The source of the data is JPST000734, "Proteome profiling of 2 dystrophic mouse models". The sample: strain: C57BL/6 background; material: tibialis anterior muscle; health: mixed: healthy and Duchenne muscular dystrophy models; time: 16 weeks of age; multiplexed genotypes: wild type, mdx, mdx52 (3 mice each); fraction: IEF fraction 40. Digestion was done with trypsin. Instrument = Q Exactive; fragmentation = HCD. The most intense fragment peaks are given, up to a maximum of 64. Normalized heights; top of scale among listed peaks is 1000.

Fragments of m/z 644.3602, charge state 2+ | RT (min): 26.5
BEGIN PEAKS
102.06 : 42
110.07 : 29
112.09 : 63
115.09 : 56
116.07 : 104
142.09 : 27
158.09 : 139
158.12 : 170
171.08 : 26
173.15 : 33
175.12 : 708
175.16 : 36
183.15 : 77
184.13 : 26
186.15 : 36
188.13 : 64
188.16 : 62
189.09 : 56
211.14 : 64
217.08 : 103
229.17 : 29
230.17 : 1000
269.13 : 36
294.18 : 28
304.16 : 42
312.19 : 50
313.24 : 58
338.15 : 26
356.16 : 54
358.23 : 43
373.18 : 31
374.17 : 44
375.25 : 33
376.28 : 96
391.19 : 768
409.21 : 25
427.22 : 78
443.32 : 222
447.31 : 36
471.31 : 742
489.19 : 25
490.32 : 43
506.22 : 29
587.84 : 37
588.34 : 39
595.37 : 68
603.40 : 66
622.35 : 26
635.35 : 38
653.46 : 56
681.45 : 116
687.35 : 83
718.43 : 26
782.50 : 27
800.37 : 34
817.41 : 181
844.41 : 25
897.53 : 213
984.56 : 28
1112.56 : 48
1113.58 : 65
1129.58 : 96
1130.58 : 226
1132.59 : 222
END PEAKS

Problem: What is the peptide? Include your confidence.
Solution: [+42.0106]-AK[+229.1629]PLTDSER (very high, 99%)

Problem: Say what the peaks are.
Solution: imm E (102.06) | imm R-17 (112.09) | y1-17 (158.09) | y1 (175.12) | internal PL-28 (183.15) | internal TD-28 (189.09) | internal PL (211.14) | internal TD (217.08) | intact tag (230.17) | internal PLT-18 (294.18) | y2 (304.16) | internal PLT (312.19) | y3-18 (373.18) | y3-17 (374.17) | y3 (391.19) | y7^2 (409.21) | internal PLTD (427.22) | a2 (443.32) | b2 (471.31) | y4-17 (489.19) | y4 (506.22) | y8^2 (587.84) | y8^2+i (588.34) | precursor-18^2 (635.35) | a4 (653.46) | b4 (681.45) | b5 (782.50) | y7 (817.41) | b6 (897.53) | b7 (984.56)

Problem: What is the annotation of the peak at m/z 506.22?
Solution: That peak, m/z 506.22, is y4: the last 4 residues (DSER), charge 1+.